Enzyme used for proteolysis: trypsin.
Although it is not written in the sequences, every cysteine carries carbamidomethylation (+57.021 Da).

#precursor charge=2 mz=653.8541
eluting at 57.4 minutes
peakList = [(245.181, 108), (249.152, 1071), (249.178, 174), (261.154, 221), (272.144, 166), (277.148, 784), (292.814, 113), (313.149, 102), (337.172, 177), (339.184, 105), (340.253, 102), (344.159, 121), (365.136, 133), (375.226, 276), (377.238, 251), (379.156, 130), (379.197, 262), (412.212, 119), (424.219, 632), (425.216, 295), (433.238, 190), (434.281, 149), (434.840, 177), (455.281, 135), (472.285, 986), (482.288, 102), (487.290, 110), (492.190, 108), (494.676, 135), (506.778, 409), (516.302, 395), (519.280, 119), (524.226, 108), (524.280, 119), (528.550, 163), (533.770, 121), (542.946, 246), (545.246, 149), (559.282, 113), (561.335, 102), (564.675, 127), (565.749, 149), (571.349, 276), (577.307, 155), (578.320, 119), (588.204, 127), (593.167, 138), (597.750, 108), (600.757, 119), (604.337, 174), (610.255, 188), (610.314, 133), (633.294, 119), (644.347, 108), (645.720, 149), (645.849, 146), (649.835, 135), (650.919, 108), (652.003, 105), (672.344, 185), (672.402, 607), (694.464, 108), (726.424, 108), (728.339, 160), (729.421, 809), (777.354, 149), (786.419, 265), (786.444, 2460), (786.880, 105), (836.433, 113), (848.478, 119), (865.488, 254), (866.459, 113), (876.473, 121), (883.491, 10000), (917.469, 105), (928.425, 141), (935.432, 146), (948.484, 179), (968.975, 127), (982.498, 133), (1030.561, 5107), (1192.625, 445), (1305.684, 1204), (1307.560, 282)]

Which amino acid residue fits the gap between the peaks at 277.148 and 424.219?
A difference of 147.071 is observed; it matches phenylalanine (F), residue mass 147.068.

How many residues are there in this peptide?
12 residues in total.

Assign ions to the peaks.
{"y3 +SLR": 375.226, "y4 +P": 472.285, "y5 +V": 571.349, "y6 +T": 672.402, "y7 +G": 729.421, "y8 +G": 786.444, "y9 +P": 883.491, "y10 +F": 1030.561, "b2 +YI": 277.148, "b3 +F": 424.219, "y9-H2O": 865.488, "y9-NH3": 866.459, "y9-H2O 2+": 433.238, "y10-H2O 2+": 506.778, "int PGGT": 313.149}

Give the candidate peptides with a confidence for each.
1. YIFPGGTVPSLR 0.99

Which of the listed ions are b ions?
b2 and b3.

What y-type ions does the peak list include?
y3, y4, y5, y6, y7, y8, y9 and y10.